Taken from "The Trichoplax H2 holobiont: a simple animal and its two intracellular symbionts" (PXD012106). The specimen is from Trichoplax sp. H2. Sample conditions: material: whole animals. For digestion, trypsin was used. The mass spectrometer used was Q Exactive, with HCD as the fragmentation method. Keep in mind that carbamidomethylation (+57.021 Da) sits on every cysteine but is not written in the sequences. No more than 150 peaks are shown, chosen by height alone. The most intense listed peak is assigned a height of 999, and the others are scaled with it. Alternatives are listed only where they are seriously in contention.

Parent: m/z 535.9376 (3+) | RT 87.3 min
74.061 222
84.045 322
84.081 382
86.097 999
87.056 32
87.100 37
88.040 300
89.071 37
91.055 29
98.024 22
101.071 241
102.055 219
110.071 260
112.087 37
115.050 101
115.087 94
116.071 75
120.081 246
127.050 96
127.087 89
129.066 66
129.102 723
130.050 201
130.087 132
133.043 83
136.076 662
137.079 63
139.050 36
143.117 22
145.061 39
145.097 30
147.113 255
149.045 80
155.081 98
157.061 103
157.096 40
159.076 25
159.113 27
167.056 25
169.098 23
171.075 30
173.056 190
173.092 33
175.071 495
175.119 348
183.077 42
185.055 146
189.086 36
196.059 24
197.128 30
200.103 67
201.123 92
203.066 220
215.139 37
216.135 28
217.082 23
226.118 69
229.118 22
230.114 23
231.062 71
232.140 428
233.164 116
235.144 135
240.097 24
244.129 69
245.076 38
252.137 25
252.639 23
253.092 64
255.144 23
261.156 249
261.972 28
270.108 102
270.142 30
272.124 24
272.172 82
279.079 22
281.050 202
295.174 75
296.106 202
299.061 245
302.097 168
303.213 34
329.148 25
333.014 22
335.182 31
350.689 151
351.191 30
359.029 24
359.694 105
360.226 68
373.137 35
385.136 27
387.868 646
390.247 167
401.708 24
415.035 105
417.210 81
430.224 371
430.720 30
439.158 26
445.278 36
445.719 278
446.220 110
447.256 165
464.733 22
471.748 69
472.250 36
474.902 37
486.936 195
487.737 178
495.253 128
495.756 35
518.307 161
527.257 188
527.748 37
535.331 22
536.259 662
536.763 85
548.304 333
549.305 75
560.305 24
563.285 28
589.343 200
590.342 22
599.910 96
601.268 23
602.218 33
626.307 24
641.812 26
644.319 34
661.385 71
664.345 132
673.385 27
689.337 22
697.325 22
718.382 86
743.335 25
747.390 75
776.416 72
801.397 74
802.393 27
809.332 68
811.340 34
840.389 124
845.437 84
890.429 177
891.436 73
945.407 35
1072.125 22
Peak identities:
147.113: y1
74.061: y1^2
261.156: y2
360.226: y3
447.256: y4
548.304: y5
661.385: y6
776.416: y7
644.319: b6
945.407: b9
129.102: y1-H2O
130.087: y1-NH3
244.129: y2-NH3
430.224: y4-NH3
626.307: b6-H2O
84.081: imm. K-NH3
86.097: imm. L/I
87.056: imm. N
88.040: imm. D
87.100: imm. L/I isotope
549.305: y5 isotope
Peptide call: LKDDATADDLTSVNK [confident, 99%]
Modified residues: none; Formula: C66H112N18O28; Matched intensity: 26%; Cleavages seen: 8 of 14; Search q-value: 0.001; Protein match: ABC transporter domain-containing protein (TRIADDRAFT_60879, B3S9E7)